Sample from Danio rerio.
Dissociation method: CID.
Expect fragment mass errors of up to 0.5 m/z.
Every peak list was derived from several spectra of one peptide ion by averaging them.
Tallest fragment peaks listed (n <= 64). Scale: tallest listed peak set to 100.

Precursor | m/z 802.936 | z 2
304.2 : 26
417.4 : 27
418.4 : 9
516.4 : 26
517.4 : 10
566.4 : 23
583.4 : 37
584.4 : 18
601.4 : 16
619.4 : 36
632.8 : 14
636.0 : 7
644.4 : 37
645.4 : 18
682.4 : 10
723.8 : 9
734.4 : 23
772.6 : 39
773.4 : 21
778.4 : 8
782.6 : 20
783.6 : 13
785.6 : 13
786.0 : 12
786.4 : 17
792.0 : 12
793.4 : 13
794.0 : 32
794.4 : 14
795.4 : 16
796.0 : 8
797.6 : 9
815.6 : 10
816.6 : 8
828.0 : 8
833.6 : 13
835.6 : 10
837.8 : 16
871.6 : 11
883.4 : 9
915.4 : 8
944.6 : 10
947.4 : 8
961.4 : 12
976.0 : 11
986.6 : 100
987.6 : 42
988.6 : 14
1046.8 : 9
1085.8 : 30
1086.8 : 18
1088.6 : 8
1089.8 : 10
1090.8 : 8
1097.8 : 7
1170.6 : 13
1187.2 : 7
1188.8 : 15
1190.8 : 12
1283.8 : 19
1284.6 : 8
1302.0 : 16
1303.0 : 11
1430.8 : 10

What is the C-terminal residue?
R (arginine).

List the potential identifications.
GFITTVDVQQVLER
Confidence in the match: 0.99
Also possible: none found

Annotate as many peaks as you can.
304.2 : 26 [y2]
417.4 : 27 [y3]
418.4 : 9 [y3 13C]
516.4 : 26 [y4]
517.4 : 10 [y4 13C]
566.4 : 23 [?]
583.4 : 37 [?]
584.4 : 18 [?]
601.4 : 16 [b6-H2O]
619.4 : 36 [b6]
632.8 : 14 [?]
636.0 : 7 [?]
644.4 : 37 [y5]
645.4 : 18 [y5 13C]
682.4 : 10 [?]
723.8 : 9 [?]
734.4 : 23 [b7]
772.6 : 39 [y6]
773.4 : 21 [y6 13C]
778.4 : 8 [?]
782.6 : 20 [?]
783.6 : 13 [?]
785.6 : 13 [?]
786.0 : 12 [?]
786.4 : 17 [?]
792.0 : 12 [?]
793.4 : 13 [?]
794.0 : 32 [prec-H2O(2+)]
794.4 : 14 [?]
795.4 : 16 [?]
796.0 : 8 [?]
797.6 : 9 [?]
815.6 : 10 [b8-H2O]
816.6 : 8 [?]
828.0 : 8 [?]
833.6 : 13 [b8]
835.6 : 10 [?]
837.8 : 16 [?]
871.6 : 11 [y7]
883.4 : 9 [?]
915.4 : 8 [?]
944.6 : 10 [b9-NH3]
947.4 : 8 [?]
961.4 : 12 [b9]
976.0 : 11 [?]
986.6 : 100 [y8]
987.6 : 42 [y8 13C]
988.6 : 14 [?]
1046.8 : 9 [?]
1085.8 : 30 [y9]
1086.8 : 18 [y9 13C]
1088.6 : 8 [?]
1089.8 : 10 [b10]
1090.8 : 8 [b10 13C]
1097.8 : 7 [?]
1170.6 : 13 [b11-H2O]
1187.2 : 7 [?]
1188.8 : 15 [b11]
1190.8 : 12 [?]
1283.8 : 19 [b12-H2O]
1284.6 : 8 [?]
1302.0 : 16 [?]
1303.0 : 11 [?]
1430.8 : 10 [b13]